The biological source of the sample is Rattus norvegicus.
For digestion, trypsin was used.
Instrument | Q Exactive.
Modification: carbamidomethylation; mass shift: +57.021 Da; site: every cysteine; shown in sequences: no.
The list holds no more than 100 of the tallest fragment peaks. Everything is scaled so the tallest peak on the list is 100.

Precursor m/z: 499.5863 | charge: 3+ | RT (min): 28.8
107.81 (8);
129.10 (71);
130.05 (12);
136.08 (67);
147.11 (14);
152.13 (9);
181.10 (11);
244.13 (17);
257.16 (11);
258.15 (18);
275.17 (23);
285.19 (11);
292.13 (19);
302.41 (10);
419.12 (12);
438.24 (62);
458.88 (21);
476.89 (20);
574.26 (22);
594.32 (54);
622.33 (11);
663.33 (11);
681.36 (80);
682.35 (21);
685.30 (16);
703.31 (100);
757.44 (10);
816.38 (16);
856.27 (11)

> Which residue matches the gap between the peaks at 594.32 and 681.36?
The step is 87.04; serine (S) has residue mass 87.03 and matches it.

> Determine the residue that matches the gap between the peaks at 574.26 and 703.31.
The gap is 129.05, which matches glutamate (E), residue mass 129.04.

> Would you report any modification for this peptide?
No, there is none to report.

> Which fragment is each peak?
y1-H2O+ 129.10, imm. Y 136.08, y1+ 147.11, internal SGV 244.13, y2-H2O+ 257.16, y2-NH3+ 258.15, y2+ 275.17, b3+ 285.19, internal YQ 292.13, internal CEE 419.12, y3+ 438.24, b5+ 574.26, y5+ 594.32, y6+ 681.36, b6-H2O+ 685.30, b6+ 703.31

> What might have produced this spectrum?
KGVCEEISGVYQK (99%)

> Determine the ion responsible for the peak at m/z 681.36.
The ion y6+ gives the peak at m/z 681.36; it corresponds to the last 6 residues (SGVYQK), charge 1+.

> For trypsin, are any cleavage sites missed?
It contains 1, located after K1.

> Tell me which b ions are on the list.
b3, b5 and b6.